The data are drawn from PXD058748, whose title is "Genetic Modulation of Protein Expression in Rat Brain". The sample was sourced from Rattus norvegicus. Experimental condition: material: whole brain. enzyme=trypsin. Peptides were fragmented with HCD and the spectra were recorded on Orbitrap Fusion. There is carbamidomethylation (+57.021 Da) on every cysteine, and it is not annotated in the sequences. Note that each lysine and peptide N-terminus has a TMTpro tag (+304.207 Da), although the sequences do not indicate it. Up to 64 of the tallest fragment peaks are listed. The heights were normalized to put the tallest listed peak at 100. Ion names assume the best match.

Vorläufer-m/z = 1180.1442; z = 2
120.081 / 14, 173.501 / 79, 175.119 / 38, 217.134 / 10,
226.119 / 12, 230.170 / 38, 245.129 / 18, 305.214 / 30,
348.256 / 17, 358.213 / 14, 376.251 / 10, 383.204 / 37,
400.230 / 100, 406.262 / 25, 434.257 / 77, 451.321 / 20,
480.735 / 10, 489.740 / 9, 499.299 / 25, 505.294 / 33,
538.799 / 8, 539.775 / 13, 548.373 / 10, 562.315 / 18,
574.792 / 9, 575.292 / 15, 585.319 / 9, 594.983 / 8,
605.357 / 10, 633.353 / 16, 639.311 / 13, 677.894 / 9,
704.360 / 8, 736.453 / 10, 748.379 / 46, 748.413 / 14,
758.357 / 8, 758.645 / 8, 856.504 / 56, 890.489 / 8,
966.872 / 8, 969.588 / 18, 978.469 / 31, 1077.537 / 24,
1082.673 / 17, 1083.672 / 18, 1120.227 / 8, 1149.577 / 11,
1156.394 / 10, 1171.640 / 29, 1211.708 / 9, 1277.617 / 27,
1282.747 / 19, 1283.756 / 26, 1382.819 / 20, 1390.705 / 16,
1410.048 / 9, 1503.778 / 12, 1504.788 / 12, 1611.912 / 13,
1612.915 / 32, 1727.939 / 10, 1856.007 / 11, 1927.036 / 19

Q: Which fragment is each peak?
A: 120.081: immonium F, 175.119: y1, 217.134: int. PF-28, 226.119: int. PGA, 245.129: int. PF, 305.214: intact tag, 358.213: int. LPF, 383.204: y4-17, 400.230: y4, 406.262: a1, 434.257: b1, 499.299: y5, 505.294: b2, 562.315: b3, 605.357: a4, 633.353: b4, 748.379: b5, 856.504: y8, 890.489: y17-18^2+, 969.588: y9, 978.469: b7, 1077.537: b8, 1082.673: y10, 1083.672: y10 13C, 1171.640: p-17^2+, 1211.708: y11, 1277.617: b10, 1282.747: y12, 1283.756: y12 13C, 1390.705: b11, 1503.778: b12, 1504.788: b12 13C, 1611.912: y15

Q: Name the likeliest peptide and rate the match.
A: EAGADTEVAELLPFLVPGAR
Match confidence: 99%

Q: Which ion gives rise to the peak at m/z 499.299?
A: The ion at m/z 499.299 is y5, corresponding to the last 5 residues (VPGAR), charge 1+.

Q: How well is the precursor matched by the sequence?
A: That is an error of -0.7 ppm, since the calculated m/z is 1180.1451.

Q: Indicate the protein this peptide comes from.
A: Protein HGH1 homolog (Hgh1, Q6AY79), residues 20 to 39.

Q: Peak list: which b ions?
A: b1, b2, b3, b4, b5, b7, b8, b10, b11 and b12.